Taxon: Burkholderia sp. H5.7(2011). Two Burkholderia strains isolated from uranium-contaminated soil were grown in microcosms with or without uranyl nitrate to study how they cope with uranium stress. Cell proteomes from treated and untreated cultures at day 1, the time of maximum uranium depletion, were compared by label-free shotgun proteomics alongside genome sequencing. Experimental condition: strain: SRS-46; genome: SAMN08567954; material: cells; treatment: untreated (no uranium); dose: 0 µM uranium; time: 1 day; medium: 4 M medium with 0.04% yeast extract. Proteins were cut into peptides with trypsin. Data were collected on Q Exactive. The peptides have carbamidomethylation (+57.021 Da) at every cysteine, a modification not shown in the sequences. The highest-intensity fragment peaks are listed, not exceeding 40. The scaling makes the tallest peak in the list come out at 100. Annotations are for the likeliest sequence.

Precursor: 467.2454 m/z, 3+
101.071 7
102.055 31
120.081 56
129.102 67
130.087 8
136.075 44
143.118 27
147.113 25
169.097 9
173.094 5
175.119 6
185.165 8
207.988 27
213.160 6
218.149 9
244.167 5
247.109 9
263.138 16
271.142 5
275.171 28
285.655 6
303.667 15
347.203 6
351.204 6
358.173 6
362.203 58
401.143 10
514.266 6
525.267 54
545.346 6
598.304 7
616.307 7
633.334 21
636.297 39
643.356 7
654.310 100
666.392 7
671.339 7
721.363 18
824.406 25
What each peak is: 654.31 = y6; 129.10 = y1-H2O; 362.20 = y4; 120.08 = imm. F; 525.27 = y5; 136.08 = imm. Y; 636.30 = y6-H2O; 102.06 = imm. E; 275.17 = y3; 147.11 = y1; 633.33 = b6; 263.14 = y5++; 218.15 = y2; 130.09 = y1-NH3; 616.31 = b6-NH3; 101.07 = imm. Q; 358.17 = ATQG internal; 173.09 = y4-NH3++
Call: FKATQGLEYSGAK
Assignment confidence: 0.99
Other contenders: none close
Modifications: none | Elemental formula: C63H98N16O20 | Theoretical neutral mass: 1398.7143 Da | Mass error: +0.0 ppm | Explained intensity: 72% | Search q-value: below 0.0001 | Neutral mass: 1398.714 Da